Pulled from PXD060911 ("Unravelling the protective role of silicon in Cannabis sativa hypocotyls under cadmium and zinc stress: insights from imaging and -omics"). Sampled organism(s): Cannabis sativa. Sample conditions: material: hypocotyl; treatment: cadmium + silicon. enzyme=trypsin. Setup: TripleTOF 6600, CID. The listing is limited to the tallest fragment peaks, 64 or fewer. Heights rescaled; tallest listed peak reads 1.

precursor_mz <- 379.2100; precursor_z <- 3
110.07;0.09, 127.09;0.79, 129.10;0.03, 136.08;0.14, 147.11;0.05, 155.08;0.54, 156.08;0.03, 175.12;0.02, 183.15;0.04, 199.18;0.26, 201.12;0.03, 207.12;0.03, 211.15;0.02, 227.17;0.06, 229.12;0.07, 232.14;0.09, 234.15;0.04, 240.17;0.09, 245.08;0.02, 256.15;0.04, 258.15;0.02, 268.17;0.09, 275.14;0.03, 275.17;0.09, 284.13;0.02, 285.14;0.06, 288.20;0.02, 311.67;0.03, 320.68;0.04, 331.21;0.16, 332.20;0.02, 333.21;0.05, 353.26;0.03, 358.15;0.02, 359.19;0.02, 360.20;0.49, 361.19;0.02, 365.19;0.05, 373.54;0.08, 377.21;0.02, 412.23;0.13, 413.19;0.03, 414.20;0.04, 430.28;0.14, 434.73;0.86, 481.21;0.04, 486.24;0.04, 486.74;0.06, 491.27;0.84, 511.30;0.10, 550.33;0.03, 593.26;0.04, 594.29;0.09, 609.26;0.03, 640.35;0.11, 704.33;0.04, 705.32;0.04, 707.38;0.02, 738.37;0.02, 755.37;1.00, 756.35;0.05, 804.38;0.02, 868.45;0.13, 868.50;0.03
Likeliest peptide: GPIIDEVHQK - very high
Modifications: none; Chemical formula: C50H82N14O16; Precursor mass error: +4.3 ppm; Matched intensity: 79%; Neutral mass: 1134.608 Da
Fragment assignments:
- y1, 147.11
- y2, 275.17
- y3, 412.23
- y4, 511.30
- y4 2+, 256.15
- y5, 640.35
- y5 2+, 320.68
- y6, 755.37
- y7, 868.45
- y7 2+, 434.73
- y8 2+, 491.27
- y9 3+, 360.20
- b2, 155.08
- b3, 268.17
- y2-NH3, 258.15
- y5-H2O 2+, 311.67
- b9-NH3 2+, 486.74
- a2, 127.09
- a3, 240.17
- parent-NH3 3+, 373.54
- internal-II-CO, 199.18
- internal-ID-CO, 201.12
- internal-PI, 211.15
- internal-II, 227.17
- internal-ID, 229.12
- internal-VHQ, 365.19
- internal-DEVH, 481.21
- Imm-H, 110.07